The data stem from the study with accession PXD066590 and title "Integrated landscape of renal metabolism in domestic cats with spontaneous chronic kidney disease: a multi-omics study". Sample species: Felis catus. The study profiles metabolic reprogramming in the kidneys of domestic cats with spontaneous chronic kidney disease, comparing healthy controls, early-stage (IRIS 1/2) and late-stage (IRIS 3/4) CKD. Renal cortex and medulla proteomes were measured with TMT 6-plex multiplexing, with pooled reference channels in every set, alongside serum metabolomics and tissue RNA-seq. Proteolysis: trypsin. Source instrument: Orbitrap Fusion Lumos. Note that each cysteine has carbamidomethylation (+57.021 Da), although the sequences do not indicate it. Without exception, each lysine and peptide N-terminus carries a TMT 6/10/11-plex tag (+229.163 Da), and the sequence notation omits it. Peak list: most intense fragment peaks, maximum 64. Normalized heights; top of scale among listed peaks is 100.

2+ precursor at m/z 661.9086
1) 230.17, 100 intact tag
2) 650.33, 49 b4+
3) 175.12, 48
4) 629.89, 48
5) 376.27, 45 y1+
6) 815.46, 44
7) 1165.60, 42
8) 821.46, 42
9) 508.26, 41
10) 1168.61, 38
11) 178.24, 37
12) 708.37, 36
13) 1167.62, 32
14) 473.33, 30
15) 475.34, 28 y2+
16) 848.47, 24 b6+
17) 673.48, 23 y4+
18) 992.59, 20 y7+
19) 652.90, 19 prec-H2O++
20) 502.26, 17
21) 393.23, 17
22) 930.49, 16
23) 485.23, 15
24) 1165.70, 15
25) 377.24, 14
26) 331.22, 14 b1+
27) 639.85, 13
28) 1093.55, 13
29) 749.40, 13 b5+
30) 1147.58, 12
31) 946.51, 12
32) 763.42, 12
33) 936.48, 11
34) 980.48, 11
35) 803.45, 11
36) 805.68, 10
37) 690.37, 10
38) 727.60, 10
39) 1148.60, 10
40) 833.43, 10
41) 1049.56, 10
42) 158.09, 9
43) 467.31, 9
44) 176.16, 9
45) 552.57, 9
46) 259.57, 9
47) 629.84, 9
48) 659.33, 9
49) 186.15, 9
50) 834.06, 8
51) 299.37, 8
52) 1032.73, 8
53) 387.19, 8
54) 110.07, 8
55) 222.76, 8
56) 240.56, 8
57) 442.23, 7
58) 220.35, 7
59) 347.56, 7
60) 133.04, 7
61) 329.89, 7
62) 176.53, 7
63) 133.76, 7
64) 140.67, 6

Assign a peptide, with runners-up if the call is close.
TFGDVVVK
ID confidence: near certain, 98%
Could also be: nothing close

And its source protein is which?
protein-tyrosine-phosphatase (PTPRC, A0ABI7W5B3), residues 768 to 775.